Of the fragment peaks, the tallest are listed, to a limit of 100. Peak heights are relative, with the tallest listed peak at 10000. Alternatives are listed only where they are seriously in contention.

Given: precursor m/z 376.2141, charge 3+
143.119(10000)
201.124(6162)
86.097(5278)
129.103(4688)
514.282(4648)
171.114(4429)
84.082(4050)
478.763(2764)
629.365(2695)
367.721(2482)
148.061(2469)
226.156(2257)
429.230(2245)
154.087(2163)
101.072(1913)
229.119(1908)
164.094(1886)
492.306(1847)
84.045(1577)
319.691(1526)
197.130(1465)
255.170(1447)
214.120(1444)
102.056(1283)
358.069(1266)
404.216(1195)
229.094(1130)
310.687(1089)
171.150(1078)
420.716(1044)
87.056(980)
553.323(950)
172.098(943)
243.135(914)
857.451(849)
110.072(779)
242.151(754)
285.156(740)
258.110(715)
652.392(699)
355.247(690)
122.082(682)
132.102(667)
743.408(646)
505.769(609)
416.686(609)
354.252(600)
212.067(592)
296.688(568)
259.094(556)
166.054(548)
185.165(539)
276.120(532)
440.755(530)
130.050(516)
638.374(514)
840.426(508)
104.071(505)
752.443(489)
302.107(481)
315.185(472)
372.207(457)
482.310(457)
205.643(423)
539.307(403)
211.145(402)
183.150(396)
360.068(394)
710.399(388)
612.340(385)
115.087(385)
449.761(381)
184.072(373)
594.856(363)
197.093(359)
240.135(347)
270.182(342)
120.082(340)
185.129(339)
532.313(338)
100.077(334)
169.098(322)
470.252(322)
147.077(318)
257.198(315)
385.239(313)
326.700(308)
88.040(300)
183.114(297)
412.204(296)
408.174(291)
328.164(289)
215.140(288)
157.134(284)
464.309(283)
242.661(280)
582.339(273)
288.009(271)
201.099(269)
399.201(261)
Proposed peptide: VAVNNPKKQE (secure, 99%)
Modifications: none; Chemical formula: C48H83N15O16; Error: +5.5 ppm; Bonds covered: 9 of 9; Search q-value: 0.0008; Measured neutral mass: 1125.620 Da
Labelled peaks: E-18 immonium 84.045, K-17 immonium 84.082, N immonium 87.056, Q immonium 101.072, E immonium 102.056, y1-18 130.050, a2 143.119, y1 148.061, b2 171.114, y2-18 258.110, y2-17 259.094, b3 270.182, y2 276.120, int(AVN) 285.156, y5^2 315.185, int(VNN) 328.164, int(PKK) 354.252, y6^2 372.207, int(AVNN) 399.201, y3 404.216, y7-17^2 420.716, y7^2 429.230, y8-17^2 470.252, y8^2 478.763, int(PKKQ) 482.310, y9-17^2 505.769, y9^2 514.282, y4 532.313, y5-17 612.340, y5 629.365, y6 743.408, y7-17 840.426, y7 857.451

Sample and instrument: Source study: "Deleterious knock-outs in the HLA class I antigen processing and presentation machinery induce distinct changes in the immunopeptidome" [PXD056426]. The specimen is from Homo sapiens. Recorded for this sample: strain: HAP1; material: cultured cells; extract: HLA class I immunopeptides (W6/32 immunoprecipitation). Measurement was carried out with no protease digestion. Run on Q Exactive HF, fragmented with HCD.